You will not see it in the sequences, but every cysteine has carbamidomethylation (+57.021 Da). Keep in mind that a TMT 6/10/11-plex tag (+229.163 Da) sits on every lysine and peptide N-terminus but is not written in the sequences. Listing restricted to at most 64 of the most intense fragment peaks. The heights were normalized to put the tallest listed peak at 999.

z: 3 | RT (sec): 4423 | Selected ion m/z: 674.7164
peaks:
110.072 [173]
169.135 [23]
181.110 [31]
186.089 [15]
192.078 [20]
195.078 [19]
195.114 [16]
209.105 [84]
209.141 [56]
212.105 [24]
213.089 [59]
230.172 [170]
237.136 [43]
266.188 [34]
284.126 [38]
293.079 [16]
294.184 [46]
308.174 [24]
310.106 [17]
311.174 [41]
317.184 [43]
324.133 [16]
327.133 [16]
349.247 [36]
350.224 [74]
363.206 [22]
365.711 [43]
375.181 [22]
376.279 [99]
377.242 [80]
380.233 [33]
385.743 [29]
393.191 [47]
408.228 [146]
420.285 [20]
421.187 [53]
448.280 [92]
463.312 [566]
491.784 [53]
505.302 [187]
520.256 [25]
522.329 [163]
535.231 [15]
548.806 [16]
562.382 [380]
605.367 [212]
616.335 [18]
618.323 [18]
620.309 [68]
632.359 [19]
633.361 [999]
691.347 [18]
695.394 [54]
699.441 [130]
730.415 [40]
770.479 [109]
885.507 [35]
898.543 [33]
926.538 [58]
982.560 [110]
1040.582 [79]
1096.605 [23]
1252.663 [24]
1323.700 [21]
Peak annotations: y1 376.279, y2 463.312, y3 562.382, y4 699.441, y4++ 350.224, y5 770.479, y5++ 385.743, y6 885.507, y7 982.560, y7++ 491.784, y8 1096.605, y8++ 548.806, y11++ 695.394, b1 377.242, b2 448.280, b3 505.302, b4 633.361, b5 730.415, b7 926.538, b8 1040.582, b10 1252.663, b11 1323.700, b4-NH3 616.335, a1 349.247, a2 420.285, a4 605.367, a7 898.543, internal-AH-CO 181.110, internal-GQ 186.089, internal-PP 195.114, internal-AH 209.105, internal-HV-CO 209.141, internal-NP 212.105, internal-PD 213.089, internal-HV 237.136, internal-PDA 284.126, internal-PPV 294.184, internal-AHV 308.174, internal-PVN 311.174, internal-DAH 324.133, internal-NPD 327.133, internal-PPVN 408.228, internal-PDAH 421.187, internal-PDAHV 520.256, internal-PPVNPD 620.309, immonium H 110.072, intact tag 230.172
Best candidate: FAGQPPVNPDAHVSK
Estimated confidence: 99%
Elemental formula: C86[13C]8H146N22[15N]2O25 | Monoisotopic mass: 2021.1100 Da | Share of listed intensity explained: 89% | Backbone bonds with an ion: 13 of 14 | Protein match: DUF1156 domain-containing protein (Dhaf_0638, B8FV57) | Taxon: Desulfitobacterium hafniense | Order taken from the database: P6-V7

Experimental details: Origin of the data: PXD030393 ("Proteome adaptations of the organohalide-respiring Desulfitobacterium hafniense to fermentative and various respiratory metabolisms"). The sample derives from Desulfitobacterium hafniense DCB-2. Recorded for this sample: strain: DCB-2; material: cells; extract: OFF-Gel peptide fraction; fraction: 09. Digestion protease: trypsin. Spectra from Orbitrap Fusion Lumos, fragmentation method HCD.